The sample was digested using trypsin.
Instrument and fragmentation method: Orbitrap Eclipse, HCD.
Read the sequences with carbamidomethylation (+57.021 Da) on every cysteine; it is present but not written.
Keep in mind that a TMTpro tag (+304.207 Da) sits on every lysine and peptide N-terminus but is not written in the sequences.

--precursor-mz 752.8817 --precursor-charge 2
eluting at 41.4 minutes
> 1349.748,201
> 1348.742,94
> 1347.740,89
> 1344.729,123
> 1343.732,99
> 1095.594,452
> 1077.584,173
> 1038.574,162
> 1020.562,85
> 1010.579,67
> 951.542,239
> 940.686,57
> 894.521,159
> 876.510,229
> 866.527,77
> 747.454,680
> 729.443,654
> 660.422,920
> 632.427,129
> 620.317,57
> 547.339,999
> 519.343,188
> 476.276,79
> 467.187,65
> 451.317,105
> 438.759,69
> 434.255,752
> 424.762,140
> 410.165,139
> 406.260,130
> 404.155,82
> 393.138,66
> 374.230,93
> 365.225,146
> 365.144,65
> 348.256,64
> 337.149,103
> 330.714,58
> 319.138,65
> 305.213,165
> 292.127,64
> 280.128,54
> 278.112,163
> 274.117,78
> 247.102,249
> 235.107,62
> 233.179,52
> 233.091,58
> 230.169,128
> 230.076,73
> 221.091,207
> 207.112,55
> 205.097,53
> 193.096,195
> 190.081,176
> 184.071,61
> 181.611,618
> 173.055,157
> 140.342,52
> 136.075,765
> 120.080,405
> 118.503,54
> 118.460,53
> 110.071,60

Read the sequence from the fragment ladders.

The precursor at m/z 752.8817, charge 2+, has a neutral mass of 1503.749 Da.

y ladder (C-terminus first), start = water + proton (19.018):
y2 190.081: +171.063 = a gap that could be G + N
y3 247.102: +57.021 = G
y4 410.165: +163.063 = Y
y5 467.187: +57.022 = G
Between the last y ion and the whole peptide (MH+): 1037.57 = residues not identified by this step

b series (read from the N-terminus; start 1.007, a proton):
b1 434.255: +433.248 = E with the terminal +304.21
b2 547.339: +113.084 = L/I
b3 660.422: +113.083 = L/I
b4 747.454: +87.032 = S
b5 894.521: +147.067 = F
b6 951.542: +57.021 = G
b7 1038.574: +87.032 = S
b8 1095.594: +57.020 = G

Result: ELLSFGSGYG<gap 171.063>, incomplete where a mass is shown. Mass does not tell L from I, so L stands for either.

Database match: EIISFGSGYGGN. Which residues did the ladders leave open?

GN accounts for the 171.063 gap (calc. 171.064).
Whole peptide: calculated 1503.753 Da, measured 1503.749.

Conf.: 99%
What each peak is: b(2) 547.34, b(3) 660.42, imm. Y 136.08, b(1) 434.26, b(4) 747.45, b(4)-H2O 729.44, b(8) 1095.59, imm. F 120.08, y(3) 247.10, b(6) 951.54, b(5)-H2O 876.51, GY internal 221.09, GY-CO internal 193.10, a(2) 519.34, y(2) 190.08, b(8)-H2O 1077.58, cleaved tag 305.21, GYG internal 278.11, b(7) 1038.57, b(5) 894.52, y(2)-NH3 173.06, y(4) 410.17, a(1) 406.26, a(3) 632.43, b(7)-H2O 1020.56, SFG-H2O internal 274.12, a(5) 866.53, y(3)-NH3 230.08, a(7) 1010.58, y(4)-NH3 393.14, GSGY internal 365.14, y(5) 467.19, SFG internal 292.13, SF internal 235.11, SF-CO internal 207.11, FG internal 205.10